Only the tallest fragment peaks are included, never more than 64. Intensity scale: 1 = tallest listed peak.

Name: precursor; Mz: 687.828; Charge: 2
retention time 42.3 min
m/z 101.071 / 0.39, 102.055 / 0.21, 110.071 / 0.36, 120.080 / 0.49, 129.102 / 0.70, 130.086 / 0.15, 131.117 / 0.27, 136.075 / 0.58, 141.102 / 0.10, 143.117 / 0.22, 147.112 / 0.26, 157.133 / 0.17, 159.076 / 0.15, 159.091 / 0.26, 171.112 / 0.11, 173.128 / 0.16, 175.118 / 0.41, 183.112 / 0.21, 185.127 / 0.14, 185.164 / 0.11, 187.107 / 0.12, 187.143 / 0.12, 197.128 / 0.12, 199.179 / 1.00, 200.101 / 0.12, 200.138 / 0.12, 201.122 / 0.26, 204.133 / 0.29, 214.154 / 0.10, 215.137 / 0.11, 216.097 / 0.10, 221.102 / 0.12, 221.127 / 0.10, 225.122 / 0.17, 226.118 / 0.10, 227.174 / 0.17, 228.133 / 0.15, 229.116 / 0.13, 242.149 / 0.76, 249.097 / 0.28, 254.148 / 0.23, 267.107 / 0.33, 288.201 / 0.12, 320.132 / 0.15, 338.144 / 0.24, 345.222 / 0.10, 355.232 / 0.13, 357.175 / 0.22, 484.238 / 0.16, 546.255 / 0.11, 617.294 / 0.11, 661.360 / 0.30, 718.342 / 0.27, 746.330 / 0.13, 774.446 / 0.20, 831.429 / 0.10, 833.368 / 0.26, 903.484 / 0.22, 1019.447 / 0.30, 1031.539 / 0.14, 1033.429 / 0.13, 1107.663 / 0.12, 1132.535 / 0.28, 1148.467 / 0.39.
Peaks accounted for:
ion	m/z
y1 +K	147.112
y4 +SSY	484.238
y6 +FD	746.330
y10	1148.467
b2 +LI	227.174
y1-H2O	129.102
y1-NH3	130.086
a2	199.179
imm. E	102.055
imm. F	120.080
imm. Y	136.075
First choice: LIDGTEFDSSYK (0.90)
Modifications: none | Chemical formula: C61H91N13O23 | Bond coverage: 4 of 11 | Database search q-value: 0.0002 | Protein: peptidylprolyl isomerase (PTTT1_LOCUS2997, A0A8J9X2Q7) | Location: 51-62 | Neutral mass: 1373.641 Da | Order not shown by the fragments: D3-E6, F7-D8, S9-Y11

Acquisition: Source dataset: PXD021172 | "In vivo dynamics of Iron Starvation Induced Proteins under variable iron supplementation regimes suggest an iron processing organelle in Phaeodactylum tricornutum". The biological source of the sample is Phaeodactylum tricornutum. Sample details: material: cells. Protein digestion was performed with trypsin. The instrument used was Q Exactive Plus.